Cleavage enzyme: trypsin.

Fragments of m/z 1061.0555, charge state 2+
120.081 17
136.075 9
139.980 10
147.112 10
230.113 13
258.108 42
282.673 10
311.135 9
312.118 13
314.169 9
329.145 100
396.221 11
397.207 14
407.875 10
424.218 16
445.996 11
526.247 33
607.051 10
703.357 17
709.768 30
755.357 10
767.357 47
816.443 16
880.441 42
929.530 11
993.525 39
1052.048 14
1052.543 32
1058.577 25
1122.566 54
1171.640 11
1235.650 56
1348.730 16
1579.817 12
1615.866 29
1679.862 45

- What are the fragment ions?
  147.112 = y1 +K, 767.357 = y7, 880.441 = y8 +I, 993.525 = y9 +I, 1122.566 = y10 +E, 1235.650 = y11 +I, 1348.730 = y12 +L, 1679.862 = y15 +TTE, 258.108 = b2 +QE, 329.145 = b3 +A, 703.357 = y7-64, 816.443 = y8-64, 929.530 = y9-64, 1615.866 = y15-64, 311.135 = b3-18, 312.118 = b3-17, 424.218 = b4-18, 526.247 = b5-17, 755.357 = b7-18, 230.113 = a2, 1052.048 = parent-18^2, 1052.543 = parent-17^2, 314.169 = internal EAI

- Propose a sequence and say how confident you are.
  QEAITTELIEIISGM(+15.99)ESLK (prob. 99%)

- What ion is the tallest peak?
  m/z 329.145: b3, the first 3 residues (QEA), charge 1+.

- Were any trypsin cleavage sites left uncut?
  Zero.

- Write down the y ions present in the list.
  y1, y7, y8, y9, y10, y11, y12 and y15.

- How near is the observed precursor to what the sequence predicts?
  The calculated value is m/z 1061.0534, and the resulting error is +2.0 ppm.